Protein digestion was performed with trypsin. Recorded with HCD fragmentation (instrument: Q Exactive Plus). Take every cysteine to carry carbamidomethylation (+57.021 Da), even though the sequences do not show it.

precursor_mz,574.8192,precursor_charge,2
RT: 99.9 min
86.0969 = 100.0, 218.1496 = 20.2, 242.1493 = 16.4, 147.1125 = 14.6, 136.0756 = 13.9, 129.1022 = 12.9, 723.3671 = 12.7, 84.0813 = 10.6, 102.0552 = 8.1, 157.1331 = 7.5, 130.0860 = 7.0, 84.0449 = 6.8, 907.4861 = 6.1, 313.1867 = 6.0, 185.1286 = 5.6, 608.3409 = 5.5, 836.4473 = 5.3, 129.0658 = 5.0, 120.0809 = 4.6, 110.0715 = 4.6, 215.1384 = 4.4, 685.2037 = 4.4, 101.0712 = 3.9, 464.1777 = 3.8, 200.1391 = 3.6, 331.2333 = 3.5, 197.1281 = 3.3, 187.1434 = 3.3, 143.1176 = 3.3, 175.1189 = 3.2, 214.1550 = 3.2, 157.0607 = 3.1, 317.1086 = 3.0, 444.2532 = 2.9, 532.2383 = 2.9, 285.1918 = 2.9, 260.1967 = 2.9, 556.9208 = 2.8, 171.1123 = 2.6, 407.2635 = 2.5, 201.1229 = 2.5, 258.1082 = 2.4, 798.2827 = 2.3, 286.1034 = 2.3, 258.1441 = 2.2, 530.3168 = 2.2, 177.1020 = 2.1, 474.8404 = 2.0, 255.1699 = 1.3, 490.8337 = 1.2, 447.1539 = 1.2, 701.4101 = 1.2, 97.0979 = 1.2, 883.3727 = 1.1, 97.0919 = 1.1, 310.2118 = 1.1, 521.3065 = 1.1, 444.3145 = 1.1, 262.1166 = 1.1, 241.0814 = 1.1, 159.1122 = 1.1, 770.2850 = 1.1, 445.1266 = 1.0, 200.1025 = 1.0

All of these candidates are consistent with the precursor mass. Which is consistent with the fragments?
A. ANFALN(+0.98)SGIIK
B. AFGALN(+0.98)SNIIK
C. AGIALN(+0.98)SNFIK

The peptide is AGIALN(+0.98)SNFIK (C). Matching the b and y ions to the spectrum gives 2 for A, 2 for B and 11 for C.

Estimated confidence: confident
Annotation: immonium K-NH3 = 84.0813, immonium L/I = 86.0969, a2+ = 101.0712, immonium F = 120.0809, b2+ = 129.0658, y1-H2O+ = 129.1022, y1-NH3+ = 130.0860, int GI-CO = 143.1176, y1+ = 147.1125, int IA-CO = 157.1331, int GI = 171.1123, int IA = 185.1286, a3+ = 214.1550, b3+ = 242.1493, y2+ = 260.1967, int NF = 262.1166, a4+ = 285.1918, b4+ = 313.1867, int N(+0.98)SN = 317.1086, y3+ = 407.2635, int N(+0.98)SNF = 464.1777, y4+ = 521.3065, y5+ = 608.3409, y6+ = 723.3671, y7+ = 836.4473, y8+ = 907.4861